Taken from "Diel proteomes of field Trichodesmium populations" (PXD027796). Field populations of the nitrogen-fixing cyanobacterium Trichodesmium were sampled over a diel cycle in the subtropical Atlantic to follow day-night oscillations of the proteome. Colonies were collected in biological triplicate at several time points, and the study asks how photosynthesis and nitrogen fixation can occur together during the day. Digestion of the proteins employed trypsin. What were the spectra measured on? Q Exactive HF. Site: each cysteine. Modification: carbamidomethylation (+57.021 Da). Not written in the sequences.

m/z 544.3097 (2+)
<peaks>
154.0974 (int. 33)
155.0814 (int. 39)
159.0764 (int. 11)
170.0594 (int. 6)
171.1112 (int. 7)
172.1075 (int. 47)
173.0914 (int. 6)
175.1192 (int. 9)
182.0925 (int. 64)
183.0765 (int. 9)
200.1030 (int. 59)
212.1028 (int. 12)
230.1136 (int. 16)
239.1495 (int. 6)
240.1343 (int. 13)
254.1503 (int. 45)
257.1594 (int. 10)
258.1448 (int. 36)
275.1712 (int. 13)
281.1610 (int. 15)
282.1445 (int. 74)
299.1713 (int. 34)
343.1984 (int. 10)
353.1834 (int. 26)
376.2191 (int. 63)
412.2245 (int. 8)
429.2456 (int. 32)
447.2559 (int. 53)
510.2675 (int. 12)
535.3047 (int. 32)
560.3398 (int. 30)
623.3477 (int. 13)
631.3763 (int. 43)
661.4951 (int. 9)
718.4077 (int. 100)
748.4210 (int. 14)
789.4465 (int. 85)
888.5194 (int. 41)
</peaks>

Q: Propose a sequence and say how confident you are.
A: QAVASAIATQK
Est. probability: 0.99

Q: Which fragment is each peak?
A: {"275.17": "y2", "376.22": "y3", "447.26": "y4", "560.34": "y5", "631.38": "y6", "718.41": "y7", "789.45": "y8", "888.52": "y9", "200.10": "b2", "299.17": "b3", "257.16": "y2-H2O", "258.14": "y2-NH3", "429.25": "y4-H2O", "182.09": "b2-H2O", "183.08": "b2-NH3", "281.16": "b3-H2O", "282.14": "b3-NH3", "353.18": "b4-NH3", "510.27": "b6-H2O", "623.35": "b7-H2O", "172.11": "a2", "535.30": "precursor-H2O²⁺", "155.08": "int(AT-H2O)", "159.08": "int(AS)", "171.11": "int(AV)", "173.09": "int(AT)", "212.10": "int(TQ-H2O)", "230.11": "int(TQ)", "343.20": "int(ASAI)"}

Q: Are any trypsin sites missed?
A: None.

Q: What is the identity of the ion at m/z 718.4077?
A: At m/z 718.4077 the ion is y7, which denotes the last 7 residues (SAIATQK), charge 1+.

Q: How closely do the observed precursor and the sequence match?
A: By calculation the m/z is 544.3089, which means an error of +1.4 ppm.

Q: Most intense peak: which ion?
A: Peak at m/z 718.4077, assigned y7: the last 7 residues (SAIATQK), charge 1+.